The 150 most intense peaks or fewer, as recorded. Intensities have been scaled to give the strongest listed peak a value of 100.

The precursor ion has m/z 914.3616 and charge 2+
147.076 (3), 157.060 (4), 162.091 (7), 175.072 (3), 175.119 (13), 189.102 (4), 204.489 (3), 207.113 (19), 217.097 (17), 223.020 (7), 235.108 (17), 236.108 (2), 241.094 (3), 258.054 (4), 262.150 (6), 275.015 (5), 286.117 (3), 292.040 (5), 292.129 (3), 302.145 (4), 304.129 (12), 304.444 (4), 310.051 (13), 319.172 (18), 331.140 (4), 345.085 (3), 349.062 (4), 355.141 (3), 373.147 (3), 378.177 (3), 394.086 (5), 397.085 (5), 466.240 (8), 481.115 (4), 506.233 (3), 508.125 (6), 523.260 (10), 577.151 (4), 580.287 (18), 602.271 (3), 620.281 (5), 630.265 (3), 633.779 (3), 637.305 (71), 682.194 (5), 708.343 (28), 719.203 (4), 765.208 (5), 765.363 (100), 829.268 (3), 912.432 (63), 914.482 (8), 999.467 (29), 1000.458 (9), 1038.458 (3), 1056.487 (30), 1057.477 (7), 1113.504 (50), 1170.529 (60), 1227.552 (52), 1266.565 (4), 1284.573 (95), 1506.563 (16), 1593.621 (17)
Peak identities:
  175.119 y1 +R
  262.150 y2 +S
  319.172 y3 +G
  466.240 y4 +F
  523.260 y5 +G
  580.287 y6 +G
  637.305 y7 +G
  708.343 y8 +A
  765.363 y9 +G
  912.432 y10 +F
  999.467 y11 +S
  1056.487 y12 +G
  1113.504 y13 +G
  1170.529 y14 +G
  1227.552 y15 +G
  1284.573 y16 +G
  1593.621 y18 +SC[+119.0041]
  235.108 b2 +FS
  829.268 b9
  302.145 y3-NH3
  506.233 y5-NH3
  620.281 y7-NH3
  1266.565 y16-H2O
  633.779 y16-H2O 2+
  217.097 b2-H2O
  304.129 b3-H2O
  207.113 a2
  147.076 int SS-CO
  157.060 int SS-H2O
  175.072 int SS
  292.040 int SC[+119.0041]-H2O
  292.129 int GSF
  310.051 int SC[+119.0041]
  394.086 int C[+119.0041]GGG
  397.085 int SSC[+119.0041]
  236.108 b2 M+1
Possible peptides:
#1 FSSC[+119.0041]GGGGGSFGAGGGFGSR | fairly confident
Mods: cysteinylation on C4
Monoisotopic mass: 1826.7101 Da
Precursor mass error: -0.8 ppm
Matched intensity: 85%
Cleavages seen: 17 of 19
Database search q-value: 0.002
Species: Homo sapiens
Precursor neutral mass: 1826.709 Da

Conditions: The biological source of the sample is Homo sapiens. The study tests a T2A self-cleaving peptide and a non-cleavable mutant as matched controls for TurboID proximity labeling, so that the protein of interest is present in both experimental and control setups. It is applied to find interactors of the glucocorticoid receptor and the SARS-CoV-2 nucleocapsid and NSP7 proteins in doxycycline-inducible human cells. Sample details: material: cells; extract: streptavidin pull-down of biotinylated proteins. Digestion: trypsin. Instrument = Q Exactive HF. Processing: isotope clusters collapsed and converted to charge 1; other peaks left as measured.